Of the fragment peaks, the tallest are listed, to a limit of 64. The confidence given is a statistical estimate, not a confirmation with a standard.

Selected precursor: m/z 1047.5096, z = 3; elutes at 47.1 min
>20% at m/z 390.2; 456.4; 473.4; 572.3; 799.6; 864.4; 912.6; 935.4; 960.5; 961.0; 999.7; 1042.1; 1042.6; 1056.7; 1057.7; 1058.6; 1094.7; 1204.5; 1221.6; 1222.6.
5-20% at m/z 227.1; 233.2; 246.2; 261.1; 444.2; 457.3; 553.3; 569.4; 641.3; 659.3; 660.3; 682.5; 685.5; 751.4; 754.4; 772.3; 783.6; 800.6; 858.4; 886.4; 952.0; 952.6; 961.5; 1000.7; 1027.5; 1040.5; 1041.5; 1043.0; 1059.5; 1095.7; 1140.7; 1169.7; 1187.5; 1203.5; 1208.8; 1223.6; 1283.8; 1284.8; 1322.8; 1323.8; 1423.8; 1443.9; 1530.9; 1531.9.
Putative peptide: ATNPC[Carbamidomethyl]GEQSLYPYESC[Carbamidomethyl]NLGSINLVNLVK
Match confidence: confident, 99%
Modifications: carbamidomethylation on C5 and carbamidomethylation on C16; Molecular formula: C135H214N36O46S2; Theoretical neutral mass: 3139.4954 Da; Mass error: +3.7 ppm; Intensity explained: 57%; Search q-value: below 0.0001; Protein's organism: Nitrosopumilus maritimus; Neutral mass: 3139.507 Da
Marked peaks: 246.2 -> y2, 456.4 -> y4-NH3, 457.3 -> y4-NH3+i, 473.4 -> y4, 572.3 -> y5, 685.5 -> y6, 799.6 -> y7, 800.6 -> y7+i, 858.4 -> b8, 912.6 -> y8, 960.5 -> y17^2, 999.7 -> y9, 1000.7 -> y9+i, 1040.5 -> b10-H2O, 1042.1 -> y18^2, 1056.7 -> y10, 1057.7 -> y10+i, 1169.7 -> y11, 1203.5 -> b11-H2O, 1204.5 -> b11-NH3, 1221.6 -> b11, 1222.6 -> b11+i, 1283.8 -> y12, 1284.8 -> y12+i, 1443.9 -> y13, 1530.9 -> y14, 1531.9 -> y14+i

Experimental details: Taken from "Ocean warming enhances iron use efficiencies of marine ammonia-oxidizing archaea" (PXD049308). Taxonomy: Nitrosopumilus maritimus SCM1. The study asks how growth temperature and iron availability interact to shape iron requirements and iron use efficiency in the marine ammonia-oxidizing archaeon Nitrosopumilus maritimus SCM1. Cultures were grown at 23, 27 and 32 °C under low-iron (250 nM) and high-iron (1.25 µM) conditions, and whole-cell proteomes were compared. Conditions of this sample: strain: SCM1; material: whole cells; medium: trace metal clean medium with 1 mM ammonia. Cleaved with trypsin. The peptides were measured on Orbitrap Fusion. The fragment scans are low resolution (about ±0.5 m/z).